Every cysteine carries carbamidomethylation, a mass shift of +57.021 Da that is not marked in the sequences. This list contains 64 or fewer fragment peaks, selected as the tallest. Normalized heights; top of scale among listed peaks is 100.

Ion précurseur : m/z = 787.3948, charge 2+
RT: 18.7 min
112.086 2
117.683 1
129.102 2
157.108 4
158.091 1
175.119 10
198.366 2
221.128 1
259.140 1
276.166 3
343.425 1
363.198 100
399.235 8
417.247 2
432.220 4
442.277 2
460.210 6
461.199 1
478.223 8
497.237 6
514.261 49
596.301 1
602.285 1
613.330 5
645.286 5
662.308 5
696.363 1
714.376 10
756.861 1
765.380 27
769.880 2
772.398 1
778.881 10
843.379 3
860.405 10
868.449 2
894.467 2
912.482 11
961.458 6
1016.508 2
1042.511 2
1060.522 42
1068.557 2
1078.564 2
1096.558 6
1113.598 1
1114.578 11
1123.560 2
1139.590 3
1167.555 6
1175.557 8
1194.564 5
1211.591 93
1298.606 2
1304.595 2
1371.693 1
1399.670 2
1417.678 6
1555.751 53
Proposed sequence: RIEDVTPTPSDSTR
Confidence: near certain, 99%
Molecular formula: C64H108N20O26
Monoisotopic mass: 1572.7744 Da
Intensity explained: 77%
Bond coverage: 11 of 13
Protein match: 40S ribosomal protein S14 (SMACR_02109, A0A8S8ZK84)
Species: Sordaria macrospora
Precursor neutral mass: 1572.775 Da
Fragment matches: 175.119 is y1, 276.166 is y2, 363.198 is y3, 478.223 is y4, 662.308 is y6, 860.405 is y8, 961.458 is y9, 1060.522 is y10, 1175.557 is y11, 1304.595 is y12, 1417.678 is y13, 399.235 is b3, 514.261 is b4, 613.330 is b5, 714.376 is b6, 912.482 is b8, 1096.558 is b10, 1211.591 is b11, 1298.606 is b12, 1399.670 is b13, 157.108 is y1-H2O, 158.091 is y1-NH3, 259.140 is y2-NH3, 460.210 is y4-H2O, 461.199 is y4-NH3, 645.286 is y6-NH3, 843.379 is y8-NH3, 1042.511 is y10-H2O, 497.237 is b4-NH3, 596.301 is b5-NH3, 696.363 is b6-H2O, 894.467 is b8-H2O, 1078.564 is b10-H2O, 1194.564 is b11-NH3, 778.881 is prec-NH3(2+), 112.086 is imm(R-NH3)

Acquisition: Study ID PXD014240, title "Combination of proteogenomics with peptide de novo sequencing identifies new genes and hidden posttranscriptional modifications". Source species: Sordaria macrospora. Sample conditions: strain: R19027 (wild type); genotype: wild type; genome: PRJNA391581; material: mycelium; time: 7 days; medium: BMM liquid medium; method: trypsin digestion, pH 8. enzyme=trypsin.